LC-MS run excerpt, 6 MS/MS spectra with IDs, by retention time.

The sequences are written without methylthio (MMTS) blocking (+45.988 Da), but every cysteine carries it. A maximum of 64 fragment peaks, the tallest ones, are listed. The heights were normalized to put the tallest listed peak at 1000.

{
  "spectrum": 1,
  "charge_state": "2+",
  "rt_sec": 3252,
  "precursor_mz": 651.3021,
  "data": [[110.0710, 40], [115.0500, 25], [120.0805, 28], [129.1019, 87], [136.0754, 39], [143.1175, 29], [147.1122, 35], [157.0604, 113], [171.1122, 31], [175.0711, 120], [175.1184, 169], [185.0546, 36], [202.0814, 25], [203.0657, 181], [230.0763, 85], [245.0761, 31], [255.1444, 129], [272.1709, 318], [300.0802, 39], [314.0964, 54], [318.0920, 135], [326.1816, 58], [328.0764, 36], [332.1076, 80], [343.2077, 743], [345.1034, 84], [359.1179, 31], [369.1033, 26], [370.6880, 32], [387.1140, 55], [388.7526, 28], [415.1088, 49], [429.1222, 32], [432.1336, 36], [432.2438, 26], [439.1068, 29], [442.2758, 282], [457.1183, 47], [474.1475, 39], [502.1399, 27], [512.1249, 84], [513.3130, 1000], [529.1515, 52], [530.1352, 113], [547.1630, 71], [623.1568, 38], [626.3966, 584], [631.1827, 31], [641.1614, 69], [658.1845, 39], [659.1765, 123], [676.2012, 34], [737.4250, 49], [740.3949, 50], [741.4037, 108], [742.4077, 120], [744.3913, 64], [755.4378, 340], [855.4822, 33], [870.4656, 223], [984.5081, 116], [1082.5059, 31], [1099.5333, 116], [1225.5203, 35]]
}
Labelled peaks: 175.1184 = y1 +R; 272.1709 = y2 +P; 343.2077 = y3 +A; 442.2758 = y4 +V; 513.3130 = y5 +A; 626.3966 = y6 +I; 755.4378 = y7 +E; 870.4656 = y8 +D; 984.5081 = y9 +N; 1099.5333 = y10 +D; 203.0657 = b2 +SD; 318.0920 = b3 +D; 432.1336 = b4 +N; 547.1630 = b5 +D; 676.2012 = b6 +E; 255.1444 = y2-NH3; 326.1816 = y3-NH3; 737.4250 = y7-H2O; 1082.5059 = y10-NH3; 185.0546 = b2-H2O; 300.0802 = b3-H2O; 415.1088 = b4-NH3; 529.1515 = b5-H2O; 530.1352 = b5-NH3; 659.1765 = b6-NH3; 175.0711 = a2; 143.1175 = internal AV-CO; 171.1122 = internal AV; 202.0814 = internal DN-CO; 230.0763 = internal DN; 245.0761 = internal DE; 345.1034 = internal DDN; 359.1179 = internal NDE; 474.1475 = internal DNDE
Peptide: SDDNDEIAVAPR - 99%
Modified residues: none | Monoisotopic mass: 1300.5895 Da

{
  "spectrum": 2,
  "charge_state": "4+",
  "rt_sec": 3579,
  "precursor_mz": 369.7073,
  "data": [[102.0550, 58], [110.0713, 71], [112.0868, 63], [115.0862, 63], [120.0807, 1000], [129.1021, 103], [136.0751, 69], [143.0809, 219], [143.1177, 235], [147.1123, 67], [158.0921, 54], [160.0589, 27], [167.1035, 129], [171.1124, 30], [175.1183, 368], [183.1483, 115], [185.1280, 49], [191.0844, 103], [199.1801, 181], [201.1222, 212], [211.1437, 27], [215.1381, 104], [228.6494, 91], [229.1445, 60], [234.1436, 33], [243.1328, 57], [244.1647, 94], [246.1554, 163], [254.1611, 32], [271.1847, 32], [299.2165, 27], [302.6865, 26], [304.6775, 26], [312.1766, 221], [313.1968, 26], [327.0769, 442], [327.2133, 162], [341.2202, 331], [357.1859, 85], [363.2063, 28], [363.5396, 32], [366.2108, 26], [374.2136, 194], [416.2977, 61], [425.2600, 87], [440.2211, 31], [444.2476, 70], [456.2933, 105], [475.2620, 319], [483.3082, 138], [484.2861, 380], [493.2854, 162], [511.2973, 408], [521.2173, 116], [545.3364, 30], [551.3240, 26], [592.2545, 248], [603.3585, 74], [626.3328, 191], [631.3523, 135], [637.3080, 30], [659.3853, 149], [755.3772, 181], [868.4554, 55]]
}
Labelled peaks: 175.1183 = y1 +R; 312.1766 = y2 +H; 425.2600 = y3 +L; 626.3328 = y5 +NS; 755.3772 = y6 +E; 868.4554 = y7 +L; 171.1124 = b2 +GI; 327.2133 = b3 +R; 511.2973 = b5 +PS; 304.6775 = b6++ +P; 158.0921 = y1-NH3; 493.2854 = b5-H2O; 143.1177 = a2; 299.2165 = a3; 102.0550 = E immonium; 110.0713 = H immonium; 112.0868 = R-NH3 immonium
Peptide: GIRPSPLENSLHR - 99%
Modified residues: none | Monoisotopic mass: 1474.8005 Da

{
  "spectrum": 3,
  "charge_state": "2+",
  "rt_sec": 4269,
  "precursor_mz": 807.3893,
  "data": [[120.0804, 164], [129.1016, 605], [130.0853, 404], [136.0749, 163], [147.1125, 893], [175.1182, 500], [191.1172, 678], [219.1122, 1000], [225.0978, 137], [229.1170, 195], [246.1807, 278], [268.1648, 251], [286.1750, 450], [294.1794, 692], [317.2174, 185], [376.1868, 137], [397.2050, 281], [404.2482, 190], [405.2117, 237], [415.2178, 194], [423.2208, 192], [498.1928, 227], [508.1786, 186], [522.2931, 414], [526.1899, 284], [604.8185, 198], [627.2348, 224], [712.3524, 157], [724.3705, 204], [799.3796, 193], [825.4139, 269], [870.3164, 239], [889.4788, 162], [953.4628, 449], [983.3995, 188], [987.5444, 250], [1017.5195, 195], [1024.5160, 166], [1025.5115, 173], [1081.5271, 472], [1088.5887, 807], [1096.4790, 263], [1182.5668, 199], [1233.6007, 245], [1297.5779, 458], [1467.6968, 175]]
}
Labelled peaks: 147.1125 = y1 +K; 246.1807 = y2 +V; 317.2174 = y3 +A; 404.2482 = y4 +S; 987.5444 = y9; 1088.5887 = y10 +T; 526.1899 = b5; 627.2348 = b6 +T; 870.3164 = b8 +QD; 983.3995 = b9 +L; 1096.4790 = b10 +L; 1297.5779 = b12 +NS; 129.1016 = y1-H2O; 130.0853 = y1-NH3; 604.8185 = y11-NH3++; 712.3524 = y13-H2O++; 508.1786 = b5-H2O; 498.1928 = a5
Peptide: GDESHTQDLLNSAVK - 99%
Modified residues: none | Monoisotopic mass: 1612.7693 Da

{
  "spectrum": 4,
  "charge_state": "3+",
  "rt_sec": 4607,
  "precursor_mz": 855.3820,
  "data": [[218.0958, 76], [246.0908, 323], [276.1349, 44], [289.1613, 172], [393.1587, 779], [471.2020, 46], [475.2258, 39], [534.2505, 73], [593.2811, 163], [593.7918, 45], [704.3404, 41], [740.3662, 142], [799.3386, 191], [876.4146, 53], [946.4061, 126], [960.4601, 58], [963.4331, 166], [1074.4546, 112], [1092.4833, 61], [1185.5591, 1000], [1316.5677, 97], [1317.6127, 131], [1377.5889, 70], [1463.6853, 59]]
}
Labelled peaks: 534.2505 = y5; 876.4146 = y8 +ENV; 963.4331 = y9 +S; 1092.4833 = y10 +E; 1377.5889 = y13 +GNN; 471.2020 = b4; 799.3386 = b7 +EQA; 946.4061 = b8 +F; 1074.4546 = b9 +Q; 475.2258 = internal QAFQ
Peptide: HSM(ox)VEQAFQIGNNESENVNSGEK - 90%
Modified residues: oxidation on M3 | Monoisotopic mass: 2563.1245 Da

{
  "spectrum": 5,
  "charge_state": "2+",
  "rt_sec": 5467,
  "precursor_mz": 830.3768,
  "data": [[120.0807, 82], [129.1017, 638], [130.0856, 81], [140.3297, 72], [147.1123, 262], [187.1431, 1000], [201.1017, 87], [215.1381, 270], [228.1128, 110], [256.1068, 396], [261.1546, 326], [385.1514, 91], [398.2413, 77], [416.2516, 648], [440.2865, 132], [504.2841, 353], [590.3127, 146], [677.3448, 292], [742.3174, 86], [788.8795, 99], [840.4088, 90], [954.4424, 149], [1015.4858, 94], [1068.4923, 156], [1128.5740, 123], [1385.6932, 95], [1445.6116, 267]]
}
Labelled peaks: 147.1123 = y1 +K; 261.1546 = y2 +N; 590.3127 = y5 +SEI; 677.3448 = y6 +S; 840.4088 = y7 +Y; 954.4424 = y8 +N; 1068.4923 = y9 +N; 1445.6116 = y12 +DDF; 215.1381 = b2 +TL; 129.1017 = y1-H2O; 130.0856 = y1-NH3; 187.1431 = a2; 120.0807 = F immonium
Peptide: TLDDFNNYSSEINK - 99%
Modified residues: none | Monoisotopic mass: 1658.7424 Da

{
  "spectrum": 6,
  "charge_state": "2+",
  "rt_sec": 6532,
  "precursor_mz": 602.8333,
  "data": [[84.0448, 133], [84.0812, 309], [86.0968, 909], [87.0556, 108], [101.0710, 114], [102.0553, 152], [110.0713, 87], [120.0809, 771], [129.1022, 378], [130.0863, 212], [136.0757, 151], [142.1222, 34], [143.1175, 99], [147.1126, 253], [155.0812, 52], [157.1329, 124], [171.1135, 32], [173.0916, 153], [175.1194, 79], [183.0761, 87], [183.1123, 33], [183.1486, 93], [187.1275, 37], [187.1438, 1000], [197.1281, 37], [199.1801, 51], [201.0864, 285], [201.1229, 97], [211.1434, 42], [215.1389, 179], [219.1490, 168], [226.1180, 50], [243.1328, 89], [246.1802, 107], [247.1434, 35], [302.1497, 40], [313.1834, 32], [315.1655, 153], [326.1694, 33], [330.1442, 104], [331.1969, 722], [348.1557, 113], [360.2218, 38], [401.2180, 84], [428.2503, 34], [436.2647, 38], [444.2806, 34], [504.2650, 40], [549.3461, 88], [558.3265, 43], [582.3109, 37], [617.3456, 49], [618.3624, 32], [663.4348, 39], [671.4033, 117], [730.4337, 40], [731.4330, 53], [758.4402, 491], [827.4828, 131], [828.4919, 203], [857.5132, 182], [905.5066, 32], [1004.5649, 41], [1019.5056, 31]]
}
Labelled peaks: 147.1126 = y1 +K; 331.1969 = y3 +PS; 444.2806 = y4 +I; 558.3265 = y5 +N; 671.4033 = y6 +L; 758.4402 = y7 +S; 857.5132 = y8 +V; 1004.5649 = y9 +F; 201.0864 = b2 +EA; 348.1557 = b3 +F; 129.1022 = y1-H2O; 130.0863 = y1-NH3; 313.1834 = y3-H2O; 183.0761 = b2-H2O; 330.1442 = b3-H2O; 102.0553 = a1; 173.0916 = a2; 183.1123 = internal SL-H2O; 183.1486 = internal IP-CO; 201.1229 = internal SL; 211.1434 = internal IP; 219.1490 = internal FV-CO; 247.1434 = internal FV; 315.1655 = internal SLN; 428.2503 = internal SLNI; 84.0448 = E-H2O immonium; 84.0812 = K-NH3 immonium; 86.0968 = L/I immonium; 87.0556 = N immonium; 120.0809 = F immonium
Peptide: EAFVSLNIPSK - 99%
Modified residues: none | Monoisotopic mass: 1203.6499 Da

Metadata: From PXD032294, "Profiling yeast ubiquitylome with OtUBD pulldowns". Material from Saccharomyces cerevisiae was analysed. Recorded for this sample: material: whole cell lysate, affinity pulldown eluate; medium: YPD; time: mid-exponential phase. Digestion was done with trypsin. Spectra from Q Exactive.